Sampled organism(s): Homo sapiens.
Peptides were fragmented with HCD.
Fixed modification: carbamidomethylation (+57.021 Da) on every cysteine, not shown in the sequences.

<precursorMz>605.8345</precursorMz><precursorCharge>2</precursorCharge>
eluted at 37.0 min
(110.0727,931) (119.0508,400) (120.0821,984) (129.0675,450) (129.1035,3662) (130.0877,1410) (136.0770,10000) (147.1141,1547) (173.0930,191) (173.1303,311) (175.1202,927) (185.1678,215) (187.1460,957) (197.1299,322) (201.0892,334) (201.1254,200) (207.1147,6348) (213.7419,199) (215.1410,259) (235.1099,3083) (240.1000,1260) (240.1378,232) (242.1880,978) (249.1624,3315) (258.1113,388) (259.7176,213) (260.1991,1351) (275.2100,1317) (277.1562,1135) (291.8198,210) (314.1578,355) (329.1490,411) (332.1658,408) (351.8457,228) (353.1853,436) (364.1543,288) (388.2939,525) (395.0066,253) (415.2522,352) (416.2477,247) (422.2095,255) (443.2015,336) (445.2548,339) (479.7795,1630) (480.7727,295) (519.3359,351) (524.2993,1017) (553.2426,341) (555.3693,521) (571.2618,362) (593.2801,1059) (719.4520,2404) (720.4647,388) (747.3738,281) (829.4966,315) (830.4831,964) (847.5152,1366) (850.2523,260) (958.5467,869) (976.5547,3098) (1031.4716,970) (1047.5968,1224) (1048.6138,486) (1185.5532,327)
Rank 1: YAEQLSMLKK (0.99)
Modified residues: none | Chemical formula: C54H91N13O16S | Bonds covered: 8 of 9 | From protein: Nuclear mitotic apparatus protein 1 (NUMA1, Q14980) | Residues: 1433-1442 | Taxon: Homo sapiens | Stretches of unproven order: L5-S6
Fragment matches: y1-18 129.10 | y1-17 130.09 | imm. Y 136.08 | y1 147.11 | internal AE-28 173.09 | internal LS-28 173.13 | internal AE 201.09 | internal LS 201.13 | a2 207.11 | b2 235.11 | internal EQ-18 240.10 | internal LK 242.19 | internal EQ 258.11 | y2 275.21 | internal LSM-18 314.16 | internal AEQ 329.15 | internal LSM 332.17 | b3 364.15 | y3 388.29 | y7-18(2+) 415.25 | internal LSML 445.25 | y8-18(2+) 479.78 | y4 519.34 | y9(2+) 524.30 | y6 719.45 | y7-18 829.50 | y7-17 830.48 | y7 847.52 | y8-18 958.55 | y8 976.55 | y9 1047.60